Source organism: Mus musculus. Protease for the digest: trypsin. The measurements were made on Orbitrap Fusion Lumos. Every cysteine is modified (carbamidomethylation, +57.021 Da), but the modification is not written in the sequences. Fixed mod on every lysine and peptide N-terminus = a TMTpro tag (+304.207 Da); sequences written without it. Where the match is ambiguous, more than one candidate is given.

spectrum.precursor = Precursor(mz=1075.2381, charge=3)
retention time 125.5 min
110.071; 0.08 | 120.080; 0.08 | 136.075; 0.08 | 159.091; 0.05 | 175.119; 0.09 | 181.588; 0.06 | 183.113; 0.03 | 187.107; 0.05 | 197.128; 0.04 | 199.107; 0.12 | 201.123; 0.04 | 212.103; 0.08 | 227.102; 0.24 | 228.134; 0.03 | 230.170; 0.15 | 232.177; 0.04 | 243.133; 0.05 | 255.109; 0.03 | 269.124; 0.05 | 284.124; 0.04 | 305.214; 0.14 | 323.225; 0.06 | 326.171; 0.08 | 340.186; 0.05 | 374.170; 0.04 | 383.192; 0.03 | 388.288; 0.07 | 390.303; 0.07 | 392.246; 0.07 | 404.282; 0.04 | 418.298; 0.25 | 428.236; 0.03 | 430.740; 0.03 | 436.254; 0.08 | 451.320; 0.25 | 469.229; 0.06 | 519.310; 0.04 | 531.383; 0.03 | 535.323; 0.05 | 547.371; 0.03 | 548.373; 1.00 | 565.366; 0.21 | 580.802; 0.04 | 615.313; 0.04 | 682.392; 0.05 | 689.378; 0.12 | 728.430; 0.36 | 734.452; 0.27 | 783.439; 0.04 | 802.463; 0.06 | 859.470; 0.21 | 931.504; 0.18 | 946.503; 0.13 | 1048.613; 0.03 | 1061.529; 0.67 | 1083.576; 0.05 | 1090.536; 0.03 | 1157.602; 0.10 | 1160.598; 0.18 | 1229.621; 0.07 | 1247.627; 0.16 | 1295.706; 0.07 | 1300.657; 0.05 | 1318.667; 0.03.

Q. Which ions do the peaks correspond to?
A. y1 +K = 451.320 | y2 +P = 548.373 | y3 +W = 734.452 | y7 = 1048.613 | b1 +L = 418.298 | b2 +F = 565.366 | b3 +Y = 728.430 | b4 +M = 859.470 | b5 +S = 946.503 | b6 +D = 1061.529 | b7 +V = 1160.598 | b8 +S = 1247.627 | b9 +A = 1318.667 | b8-H2O = 1229.621 | b9-H2O = 1300.657 | a1 = 390.303 | int TV-H2O = 183.113 | int VS = 187.107 | int PE-CO = 199.107 | int TV = 201.123 | int PE = 227.102 | int VGA = 228.134 | int PEV = 326.171 | int FPE = 374.170 | int PEVG = 383.192 | imm F = 120.080 | imm Y = 136.075 | imm W = 159.091 | cleaved tag = 305.214

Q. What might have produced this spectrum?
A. LFYMSDVSAGGATVFPEVGASVWPK (99%)